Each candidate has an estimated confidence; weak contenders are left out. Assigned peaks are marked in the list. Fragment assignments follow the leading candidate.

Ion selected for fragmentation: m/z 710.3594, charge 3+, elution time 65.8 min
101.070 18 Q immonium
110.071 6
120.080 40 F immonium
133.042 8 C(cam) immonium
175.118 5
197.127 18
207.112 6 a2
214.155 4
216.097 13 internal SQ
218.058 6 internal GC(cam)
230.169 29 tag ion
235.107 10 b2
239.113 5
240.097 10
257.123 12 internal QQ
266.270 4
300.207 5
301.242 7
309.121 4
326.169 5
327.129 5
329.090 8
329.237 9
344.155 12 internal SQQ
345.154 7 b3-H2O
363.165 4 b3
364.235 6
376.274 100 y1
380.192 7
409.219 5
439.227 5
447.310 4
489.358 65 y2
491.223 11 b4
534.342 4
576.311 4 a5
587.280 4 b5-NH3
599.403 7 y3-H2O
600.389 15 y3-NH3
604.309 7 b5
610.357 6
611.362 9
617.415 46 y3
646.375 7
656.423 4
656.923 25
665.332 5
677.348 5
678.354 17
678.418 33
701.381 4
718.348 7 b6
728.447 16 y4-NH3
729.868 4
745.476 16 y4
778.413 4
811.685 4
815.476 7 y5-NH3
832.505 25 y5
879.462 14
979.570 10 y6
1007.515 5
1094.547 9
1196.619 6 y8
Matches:
1. FSQQLNSQGC(cam)FSQQIK(tmt), confident
Calculated mass: 2128.0574 Da
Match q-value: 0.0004
Precursor neutral mass: 2128.056 Da
Order not fixed by the main ion series: F1-S2, S7-Q8, G9-C10

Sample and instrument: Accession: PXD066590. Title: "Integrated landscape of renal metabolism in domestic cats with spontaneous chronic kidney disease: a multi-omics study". This sample is of Felis catus origin. Sample conditions: material: kidney cortex. Protein digestion was performed with trypsin. Tandem mass spectra were obtained on Orbitrap Fusion Lumos.